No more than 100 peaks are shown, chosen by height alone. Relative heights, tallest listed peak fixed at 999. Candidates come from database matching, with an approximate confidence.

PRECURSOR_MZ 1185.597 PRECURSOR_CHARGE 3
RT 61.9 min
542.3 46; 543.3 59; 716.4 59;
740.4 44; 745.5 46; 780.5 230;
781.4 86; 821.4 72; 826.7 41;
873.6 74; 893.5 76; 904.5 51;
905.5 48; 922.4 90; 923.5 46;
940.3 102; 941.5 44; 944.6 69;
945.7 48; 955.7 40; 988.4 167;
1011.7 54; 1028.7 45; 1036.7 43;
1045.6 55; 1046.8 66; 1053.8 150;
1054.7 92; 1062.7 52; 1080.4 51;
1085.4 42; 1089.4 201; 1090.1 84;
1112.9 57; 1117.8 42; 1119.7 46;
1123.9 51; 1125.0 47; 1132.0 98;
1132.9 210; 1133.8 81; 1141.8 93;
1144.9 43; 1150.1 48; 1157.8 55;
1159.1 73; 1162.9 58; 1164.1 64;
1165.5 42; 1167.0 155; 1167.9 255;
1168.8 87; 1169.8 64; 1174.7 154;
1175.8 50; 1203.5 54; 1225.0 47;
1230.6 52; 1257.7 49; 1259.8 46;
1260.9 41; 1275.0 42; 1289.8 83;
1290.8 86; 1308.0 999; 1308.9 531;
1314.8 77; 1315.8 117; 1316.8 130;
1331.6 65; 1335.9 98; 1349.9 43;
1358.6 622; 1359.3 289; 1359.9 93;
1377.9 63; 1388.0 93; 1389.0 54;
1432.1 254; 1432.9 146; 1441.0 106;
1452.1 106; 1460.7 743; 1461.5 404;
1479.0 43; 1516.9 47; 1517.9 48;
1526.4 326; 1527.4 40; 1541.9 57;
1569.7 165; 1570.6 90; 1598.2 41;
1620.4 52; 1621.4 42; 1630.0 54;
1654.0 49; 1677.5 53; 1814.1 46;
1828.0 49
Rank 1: SIDTSMGFTPLAGVAMGTRSGN[Deamidated]IDPALIPYIMEK, probability 85%
Molecular formula: C156H252N38O50S3 | Bonds covered: 14 of 33 | Protein: Acetate kinase (ackA, P37877) | Position in protein: 221-254 | Residues the ladder does not order: S1-D3, L11-A12, G13-V14, A15-I23, P25-L27, P29-K34
Peak assignments: 780.5: y_6; 893.5: y_7; 1174.7: y_10; 1289.8: y_11; 1089.4: y_20++; 1167.9: y_22++; 1259.8: y_24++; 1308.0: y_25++; 1358.6: y_26++; 1432.1: y_27++; 1460.7: y_28++; 1526.4: y_29++; 1569.7: y_30++; 1620.4: y_31++; 940.3: b_9; 1388.0: b_28++; 821.4: b_8-H2O; 922.4: b_9-H2O; 988.4: y_18++ or y_8-H2O; 1452.1: y_28-H2O++ or y_28-NH3++; 781.4: y_6 M+1; 923.5: b_9-H2O M+1; 941.5: b_9 M+1; 1175.8: y_10 M+1

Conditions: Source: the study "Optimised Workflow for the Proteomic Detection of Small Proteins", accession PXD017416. This sample is of Bacillus subtilis subsp. subtilis str. 168 origin. Recorded for this sample: strain: 168 trp+; material: cells (intracellular proteins); extract: Lys-C digest; method: LTQ Orbitrap Elite, CID. Precursor fragmentation: CID. Fragment masses are of low resolution, good to about 0.5 m/z.